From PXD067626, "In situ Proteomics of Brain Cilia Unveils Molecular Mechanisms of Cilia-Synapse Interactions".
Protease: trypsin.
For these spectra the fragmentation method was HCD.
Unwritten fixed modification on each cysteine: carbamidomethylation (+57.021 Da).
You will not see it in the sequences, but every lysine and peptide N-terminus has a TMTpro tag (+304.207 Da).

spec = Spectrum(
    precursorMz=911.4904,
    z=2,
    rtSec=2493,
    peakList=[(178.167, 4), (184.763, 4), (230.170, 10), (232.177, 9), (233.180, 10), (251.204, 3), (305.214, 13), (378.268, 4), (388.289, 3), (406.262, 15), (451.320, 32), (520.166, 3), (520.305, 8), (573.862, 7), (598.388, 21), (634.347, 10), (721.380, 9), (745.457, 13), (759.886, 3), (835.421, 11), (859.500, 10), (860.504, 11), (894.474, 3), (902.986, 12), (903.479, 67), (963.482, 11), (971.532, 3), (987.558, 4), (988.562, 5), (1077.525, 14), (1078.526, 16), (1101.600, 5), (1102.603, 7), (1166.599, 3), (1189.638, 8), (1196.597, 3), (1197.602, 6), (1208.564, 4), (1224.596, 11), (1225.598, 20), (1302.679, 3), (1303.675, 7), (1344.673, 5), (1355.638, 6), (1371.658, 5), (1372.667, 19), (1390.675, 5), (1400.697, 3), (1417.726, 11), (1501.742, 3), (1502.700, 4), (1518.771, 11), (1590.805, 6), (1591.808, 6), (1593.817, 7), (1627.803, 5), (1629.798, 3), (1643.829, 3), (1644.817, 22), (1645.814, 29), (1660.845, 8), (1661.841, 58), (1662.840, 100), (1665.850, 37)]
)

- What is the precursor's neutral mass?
  1820.966 Da, found by subtracting 1.00728 from the m/z and multiplying the difference by 2.

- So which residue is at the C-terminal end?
  The residue is lysine (K).

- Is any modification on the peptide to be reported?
  No, there is none to report.

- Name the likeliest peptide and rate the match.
  1. TNNSNQNFFK - confident

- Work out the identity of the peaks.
  intact tag at 305.214, a1 at 378.268, b1 at 406.262, y1 at 451.320, b2 at 520.305, y2 at 598.388, b3 at 634.347, b4 at 721.380, y3 at 745.457, b5 at 835.421, y4 at 859.500, precursor-NH3++ at 902.986, b6 at 963.482, y5 at 987.558, y5 isotope at 988.562, b7 at 1077.525, b7 isotope at 1078.526, y6 at 1101.600, a8 at 1196.597, b8 at 1224.596, y8 at 1302.679, b9 at 1371.658

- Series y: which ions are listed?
  y1, y2, y3, y4, y5, y6 and y8.

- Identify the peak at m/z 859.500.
  The ion at m/z 859.500 is y4, corresponding to the last 4 residues (NFFK), charge 1+.

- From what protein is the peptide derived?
  General vesicular transport factor p115 (Uso1, Q9Z1Z0), residues 242 to 251.

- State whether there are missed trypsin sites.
  Count: 0.